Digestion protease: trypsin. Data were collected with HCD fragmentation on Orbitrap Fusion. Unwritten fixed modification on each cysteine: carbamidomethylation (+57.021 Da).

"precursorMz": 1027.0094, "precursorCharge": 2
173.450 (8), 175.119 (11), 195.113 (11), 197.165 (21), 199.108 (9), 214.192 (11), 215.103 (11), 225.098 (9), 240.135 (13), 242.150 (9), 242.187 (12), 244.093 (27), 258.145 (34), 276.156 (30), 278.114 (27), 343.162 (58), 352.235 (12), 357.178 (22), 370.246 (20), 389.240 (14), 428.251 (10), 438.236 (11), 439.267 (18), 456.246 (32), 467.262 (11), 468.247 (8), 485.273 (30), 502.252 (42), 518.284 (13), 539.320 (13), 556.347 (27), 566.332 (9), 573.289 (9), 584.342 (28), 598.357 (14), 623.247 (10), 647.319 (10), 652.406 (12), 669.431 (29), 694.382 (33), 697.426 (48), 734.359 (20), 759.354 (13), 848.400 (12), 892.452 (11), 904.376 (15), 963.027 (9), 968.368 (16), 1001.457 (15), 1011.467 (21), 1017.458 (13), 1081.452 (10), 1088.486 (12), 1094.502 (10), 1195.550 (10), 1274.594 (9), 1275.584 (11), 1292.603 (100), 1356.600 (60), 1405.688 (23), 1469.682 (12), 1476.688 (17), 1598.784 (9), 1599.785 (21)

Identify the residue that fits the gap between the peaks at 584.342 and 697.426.
Gap 113.084: leucine or isoleucine (L/I), residue mass 113.084.

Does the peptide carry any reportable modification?
Yes. Mods: oxidation on M9.

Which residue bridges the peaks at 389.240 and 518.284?
That is a gap of 129.044, so it matches glutamate (E) (residue mass 129.043).

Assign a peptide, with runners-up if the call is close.
KIQDVLPTM[+15.9949]YNSEEIEK (confident)

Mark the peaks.
214.192 a2; 242.187 b2; 258.145 y2-H2O; 276.156 y2; 343.162 QDV internal; 352.235 b3-H2O; 357.178 IQD internal; 370.246 b3; 389.240 y3; 456.246 IQDV internal; 467.262 b4-H2O; 468.247 b4-NH3; 485.273 b4; 518.284 y4; 556.347 a5; 566.332 b5-H2O; 584.342 b5; 623.247 PTM[+15.9949]YN internal; 669.431 a6; 697.426 b6; 734.359 y6; 848.400 y7; 1011.467 y8; 1094.502 y9-CH4SO; 1195.550 y10-CH4SO; 1292.603 y11-CH4SO; 1356.600 y11; 1405.688 y12-CH4SO; 1469.682 y12

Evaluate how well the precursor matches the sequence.
Theoretical m/z 1027.0115; mass error -2.1 ppm.

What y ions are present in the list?
y2, y3, y4, y6, y7, y8, y11 and y12.

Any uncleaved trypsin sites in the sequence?
Cleavage did not occur after K1; the total is 1.